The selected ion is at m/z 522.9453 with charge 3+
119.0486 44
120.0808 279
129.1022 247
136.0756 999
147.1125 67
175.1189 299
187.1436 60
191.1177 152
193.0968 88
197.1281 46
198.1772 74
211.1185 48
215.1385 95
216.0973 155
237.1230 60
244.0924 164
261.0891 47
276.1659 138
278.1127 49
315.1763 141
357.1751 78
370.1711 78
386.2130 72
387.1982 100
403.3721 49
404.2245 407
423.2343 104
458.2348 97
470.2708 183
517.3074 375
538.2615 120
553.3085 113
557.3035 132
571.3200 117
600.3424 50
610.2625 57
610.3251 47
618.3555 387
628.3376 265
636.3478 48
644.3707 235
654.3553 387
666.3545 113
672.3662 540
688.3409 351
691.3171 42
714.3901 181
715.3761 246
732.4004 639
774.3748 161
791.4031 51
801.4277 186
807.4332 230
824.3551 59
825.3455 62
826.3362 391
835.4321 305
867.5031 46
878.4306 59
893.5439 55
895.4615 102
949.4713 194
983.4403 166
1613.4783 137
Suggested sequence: ARLETTYNTLQTR
Confidence: very high, 99%
Molecular formula: C66H111N21O23
Calculated mass: 1565.8162 Da
Precursor error: -1.3 ppm
Share of listed intensity explained: 65%
Backbone bonds with an ion: 9 of 12
Protein: Putative alpha-actinin (G4VBW4)
Taxon: Schistosoma mansoni
Neutral mass: 1565.814 Da
Order taken from the database: A1-E4
Peak identities:
mz,ion
175.1189,y1
276.1659,y2
404.2245,y3
517.3074,y4
618.3555,y5
732.4004,y6
895.4615,y7
470.2708,b4
571.3200,b5
672.3662,b6
835.4321,b7
949.4713,b8
386.2130,y3-H2O
387.1982,y3-NH3
600.3424,y5-H2O
714.3901,y6-H2O
715.3761,y6-NH3
878.4306,y7-NH3
211.1185,b2-NH3
553.3085,b5-H2O
654.3553,b6-H2O
688.3409,b12-NH3++
644.3707,a6
807.4332,a7
187.1436,int. TL-CO
197.1281,int. TL-H2O
215.1385,int. TL
216.0973,int. NT
278.1127,int. YN
136.0756,immonium Y
Apparently also in the isolation window: KGESQTTMELSDDKDFTR (4+, m/z 522.74): y3 423.2343, y4 538.2615, y5 666.3545, y8 983.4403

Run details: Origin (species): Schistosoma mansoni. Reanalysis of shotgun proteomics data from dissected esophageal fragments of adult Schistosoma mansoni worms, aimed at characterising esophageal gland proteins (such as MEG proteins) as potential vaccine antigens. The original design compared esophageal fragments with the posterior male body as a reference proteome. Sample details: material: esophageal fragment of adult worm; time: adult, 45 days after mouse infection. Proteins were subjected to digestion with trypsin. For these measurements the instrument was Q Exactive HF.